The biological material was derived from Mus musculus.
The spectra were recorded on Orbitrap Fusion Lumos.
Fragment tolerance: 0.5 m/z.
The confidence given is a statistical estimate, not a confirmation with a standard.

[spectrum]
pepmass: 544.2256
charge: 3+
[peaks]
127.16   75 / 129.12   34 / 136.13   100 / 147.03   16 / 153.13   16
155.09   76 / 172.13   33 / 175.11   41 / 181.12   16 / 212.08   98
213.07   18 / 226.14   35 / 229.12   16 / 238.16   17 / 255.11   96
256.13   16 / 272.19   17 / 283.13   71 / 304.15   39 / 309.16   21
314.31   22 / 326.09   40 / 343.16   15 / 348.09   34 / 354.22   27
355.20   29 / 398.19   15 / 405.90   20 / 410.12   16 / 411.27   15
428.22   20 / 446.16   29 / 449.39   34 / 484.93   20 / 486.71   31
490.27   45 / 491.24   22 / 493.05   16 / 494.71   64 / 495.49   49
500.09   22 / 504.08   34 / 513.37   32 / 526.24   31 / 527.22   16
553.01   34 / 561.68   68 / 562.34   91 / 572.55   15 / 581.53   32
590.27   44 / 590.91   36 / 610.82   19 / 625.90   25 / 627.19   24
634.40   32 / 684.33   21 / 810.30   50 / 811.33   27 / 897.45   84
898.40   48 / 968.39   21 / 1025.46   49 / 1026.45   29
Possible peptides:
- GPGAAGPGASGS(+79.97)GHGEER 95%
Modifications: phosphorylation on S12
Calculated mass: 1629.6533 Da
Mass error: +1.0 ppm
Cleavages seen: 11 of 17
From protein: Alpha-2A adrenergic receptor (Adra2a, Q01338)
Position in protein: 351-368
Assignments: a2 at 127.16, b2 at 155.09, y1 at 175.11, b3 at 212.08, b4 at 283.13, y2 at 304.15, y5^2 at 314.31, b5 at 354.22, y8-H3PO4^2 at 405.90, y10-H3PO4^2 at 484.93, y4 at 490.27, y11-H3PO4^2 at 513.37, y11^2 at 562.34, y12^2 at 610.82, y14-H3PO4^2 at 625.90, y5 at 627.19, y6 at 684.33, y8-H3PO4 at 810.30, y8-H3PO4+i at 811.33, y10-H3PO4 at 968.39